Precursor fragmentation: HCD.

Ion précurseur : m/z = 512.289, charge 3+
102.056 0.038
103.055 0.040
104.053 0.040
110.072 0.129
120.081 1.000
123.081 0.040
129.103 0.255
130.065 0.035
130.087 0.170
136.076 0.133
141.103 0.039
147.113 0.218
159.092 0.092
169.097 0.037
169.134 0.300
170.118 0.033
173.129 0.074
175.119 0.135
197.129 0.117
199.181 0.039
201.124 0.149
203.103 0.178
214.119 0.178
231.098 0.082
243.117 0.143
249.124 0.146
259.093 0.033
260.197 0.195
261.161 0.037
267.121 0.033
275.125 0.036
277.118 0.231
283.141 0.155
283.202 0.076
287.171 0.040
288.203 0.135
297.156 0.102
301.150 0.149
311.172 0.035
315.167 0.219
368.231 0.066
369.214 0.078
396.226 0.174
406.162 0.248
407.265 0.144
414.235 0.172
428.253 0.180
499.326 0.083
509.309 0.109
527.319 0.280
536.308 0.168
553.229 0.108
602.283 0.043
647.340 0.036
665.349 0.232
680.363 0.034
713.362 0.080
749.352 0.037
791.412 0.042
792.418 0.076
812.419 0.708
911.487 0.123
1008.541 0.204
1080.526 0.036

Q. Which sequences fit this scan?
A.
- VNSLLPVFEEFLK (very strong)

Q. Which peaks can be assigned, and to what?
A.
ion	m/z
Imm-E	102.056
Imm-F	120.081
y_1-H2O	129.103
y_1-NH3	130.087
y_1	147.113
internal-PV-CO	169.134
internal-SL-CO	173.129
internal-PV	197.129
internal-SL	201.124
b_2	214.119
internal-EE-CO	231.098
internal-FE-CO	249.124
internal-EE	259.093
y_2	260.197
internal-FL	261.161
internal-FE	277.118
b_3-H2O	283.141
internal-NSL-H2O	297.156
b_3	301.150
internal-NSL	315.167
b_4-H2O	396.226
internal-FEE	406.162
y_3	407.265
b_4	414.235
internal-NSLL	428.253
a_5	499.326
b_5-H2O	509.309
b_5	527.319
y_4	536.308
internal-FEEF	553.229
internal-PVFEE	602.283
y_5-H2O	647.340
y_5	665.349
internal-PVFEEF	749.352
y_6	812.419
y_7	911.487
y_8	1008.541

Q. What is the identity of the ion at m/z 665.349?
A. For m/z 665.349, the assignment is y_5: the last 5 residues (EEFLK), charge 1+.